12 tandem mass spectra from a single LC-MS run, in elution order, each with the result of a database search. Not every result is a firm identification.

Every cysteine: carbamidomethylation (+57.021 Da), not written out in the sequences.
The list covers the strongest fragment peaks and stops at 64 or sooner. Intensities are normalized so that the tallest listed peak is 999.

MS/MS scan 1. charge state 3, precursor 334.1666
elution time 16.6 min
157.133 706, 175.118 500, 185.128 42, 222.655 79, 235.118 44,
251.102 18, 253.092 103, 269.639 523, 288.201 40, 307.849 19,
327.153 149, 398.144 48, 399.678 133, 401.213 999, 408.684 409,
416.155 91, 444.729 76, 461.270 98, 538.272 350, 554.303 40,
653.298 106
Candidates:
  AIYDHPER | 0.90
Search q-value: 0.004
What each peak is:
y3 401.213
a2 157.133
y4++ 269.639
y1 175.118
y6++ 408.684
y4 538.272
y5++ 327.153
y6-H2O++ 399.678
y5 653.298
internal DH 253.092
internal YDH 416.155
internal HP 235.118
b2 185.128

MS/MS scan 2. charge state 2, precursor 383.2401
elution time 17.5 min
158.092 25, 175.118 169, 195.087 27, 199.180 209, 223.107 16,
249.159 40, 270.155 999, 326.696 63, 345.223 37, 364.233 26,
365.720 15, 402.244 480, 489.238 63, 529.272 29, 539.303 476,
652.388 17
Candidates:
  LIHGGLR | 0.45
  LLHGGLR | 0.45
The I/L forms fit the peaks equally well.
What each peak is (best match):
y5++ 270.155
y4 402.244
y5 539.303
a2 199.180
y1 175.118
y6++ 326.696
y3 345.223
internal HG 195.087
b3 364.233
y1-NH3 158.092
y6 652.388

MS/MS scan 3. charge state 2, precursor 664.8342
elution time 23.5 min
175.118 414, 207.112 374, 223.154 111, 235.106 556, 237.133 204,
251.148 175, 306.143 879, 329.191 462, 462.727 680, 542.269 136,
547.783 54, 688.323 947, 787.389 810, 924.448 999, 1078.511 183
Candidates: unassigned

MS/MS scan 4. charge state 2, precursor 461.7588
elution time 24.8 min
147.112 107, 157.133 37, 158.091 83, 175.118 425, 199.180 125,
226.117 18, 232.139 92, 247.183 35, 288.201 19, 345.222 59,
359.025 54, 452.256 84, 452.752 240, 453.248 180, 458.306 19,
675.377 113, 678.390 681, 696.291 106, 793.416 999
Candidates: unknown

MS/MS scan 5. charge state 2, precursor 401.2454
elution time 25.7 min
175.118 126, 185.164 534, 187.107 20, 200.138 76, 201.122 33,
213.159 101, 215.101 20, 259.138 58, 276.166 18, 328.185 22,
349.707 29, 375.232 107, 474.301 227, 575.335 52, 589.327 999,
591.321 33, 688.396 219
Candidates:
  IVDVVTR | 0.95
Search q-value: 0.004
What each peak is:
y5 589.327
a2 185.164
y4 474.301
y6 688.396
y1 175.118
y3 375.232
b2 213.159
y2-NH3 259.138
internal VT 201.122
b3 328.185
internal VD-CO 187.107
internal VD 215.101
y2 276.166

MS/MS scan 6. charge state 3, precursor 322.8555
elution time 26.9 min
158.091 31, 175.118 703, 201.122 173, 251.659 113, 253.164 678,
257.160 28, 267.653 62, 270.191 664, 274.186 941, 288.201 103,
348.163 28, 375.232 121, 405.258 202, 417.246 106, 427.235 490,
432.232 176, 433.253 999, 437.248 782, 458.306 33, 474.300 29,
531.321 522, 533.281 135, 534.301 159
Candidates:
  IRYPYVR | 0.95
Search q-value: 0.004
What each peak is:
b3 433.253
y2 274.186
y3 437.248
y1 175.118
b2-NH3 253.164
b2 270.191
y6++ 427.235
a3 405.258
y4 534.301
y4++ 267.653
y1-NH3 158.091
y2-NH3 257.160

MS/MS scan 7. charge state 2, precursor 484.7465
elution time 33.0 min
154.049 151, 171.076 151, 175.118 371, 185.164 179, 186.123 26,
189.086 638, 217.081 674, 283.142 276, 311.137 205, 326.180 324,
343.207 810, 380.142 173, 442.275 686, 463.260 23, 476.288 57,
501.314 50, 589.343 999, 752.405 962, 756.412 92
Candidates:
  SEYFVPAR | 0.90
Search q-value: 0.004
What each peak is:
y5 589.343
y6 752.405
y3 343.207
y4 442.275
b2 217.081
a2 189.086
y1 175.118
y3-NH3 326.180
internal YF-CO 283.142
internal YF 311.137
b3 380.142

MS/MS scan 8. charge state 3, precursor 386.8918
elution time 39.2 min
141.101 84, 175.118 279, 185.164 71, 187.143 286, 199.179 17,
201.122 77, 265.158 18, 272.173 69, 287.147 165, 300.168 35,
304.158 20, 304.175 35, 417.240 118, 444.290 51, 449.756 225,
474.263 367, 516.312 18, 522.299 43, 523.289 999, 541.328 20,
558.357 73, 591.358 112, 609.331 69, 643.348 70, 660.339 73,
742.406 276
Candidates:
  LFRPEVLER | 0.98
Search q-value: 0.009
What each peak is:
y8++ 523.289
y1 175.118
y6 742.406
y7++ 449.756
y3 417.240
b5 643.348
internal FR 304.175
y2 304.158
y4 516.312

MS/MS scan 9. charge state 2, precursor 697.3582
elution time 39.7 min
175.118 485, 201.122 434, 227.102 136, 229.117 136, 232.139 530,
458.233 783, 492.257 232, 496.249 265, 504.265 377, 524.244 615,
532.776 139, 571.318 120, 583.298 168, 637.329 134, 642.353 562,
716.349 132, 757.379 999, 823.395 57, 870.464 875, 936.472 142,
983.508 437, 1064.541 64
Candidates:
  DLTGHIDALPEGR | 0.99
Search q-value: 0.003
What each peak is:
y7 757.379
y8 870.464
y4 458.233
b5 524.244
y6 642.353
y2 232.139
y1 175.118
a2 201.122
y9++ 504.265
a5 496.249
y11++ 583.298
b9 936.472
y10++ 532.776
internal PE 227.102
b2 229.117
b6 637.329
y5 571.318
y10 1064.541
b8 823.395

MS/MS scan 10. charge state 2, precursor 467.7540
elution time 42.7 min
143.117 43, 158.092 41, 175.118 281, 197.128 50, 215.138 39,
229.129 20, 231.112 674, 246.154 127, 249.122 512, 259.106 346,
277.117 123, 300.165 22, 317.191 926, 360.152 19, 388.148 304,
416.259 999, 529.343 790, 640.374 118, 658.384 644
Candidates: not identified

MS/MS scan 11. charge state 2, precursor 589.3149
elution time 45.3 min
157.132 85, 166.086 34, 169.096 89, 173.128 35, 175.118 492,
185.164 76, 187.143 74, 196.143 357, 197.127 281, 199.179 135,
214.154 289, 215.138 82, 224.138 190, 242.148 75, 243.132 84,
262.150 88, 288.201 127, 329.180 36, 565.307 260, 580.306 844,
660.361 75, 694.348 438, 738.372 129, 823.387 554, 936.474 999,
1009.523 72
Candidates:
  QLLEENYLR | 0.95
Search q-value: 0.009
What each peak is:
y7 936.474
prec-H2O++ 580.306
y6 823.387
y1 175.118
y5 694.348
a2 214.154
y4 565.307
b2-H2O 224.138
y2 288.201
internal LE 243.132
internal LE-CO 215.138
b2 242.148

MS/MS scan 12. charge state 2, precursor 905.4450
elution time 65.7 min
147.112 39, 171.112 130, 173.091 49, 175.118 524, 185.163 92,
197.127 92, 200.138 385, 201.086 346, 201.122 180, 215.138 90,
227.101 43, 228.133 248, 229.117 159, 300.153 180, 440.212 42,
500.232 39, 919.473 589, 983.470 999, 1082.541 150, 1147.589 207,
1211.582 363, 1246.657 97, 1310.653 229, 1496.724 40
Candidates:
  AELDAVEVPVM(ox)FGFNR | 0.90
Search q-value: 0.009
What each peak is:
y8 983.470
y8-CH4SO 919.473
y1 175.118
y10 1211.582
b2 201.086
y11 1310.653
y10-CH4SO 1147.589
internal LD-CO 201.122
internal LDA 300.153
internal LD 229.117
y9 1082.541
internal AV 171.112
y11-CH4SO 1246.657
internal VP 197.127
a2 173.091
y13 1496.724
b5 500.232

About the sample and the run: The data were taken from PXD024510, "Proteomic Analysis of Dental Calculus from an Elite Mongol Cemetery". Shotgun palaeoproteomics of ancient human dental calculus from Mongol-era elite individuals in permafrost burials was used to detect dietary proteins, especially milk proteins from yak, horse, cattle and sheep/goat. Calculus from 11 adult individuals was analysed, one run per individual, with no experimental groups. Recorded for this sample: organism: Homo sapiens; material: dental calculus (archaeological); extract: SP3 protein extraction, trypsin digest. Proteins were cut into peptides with trypsin.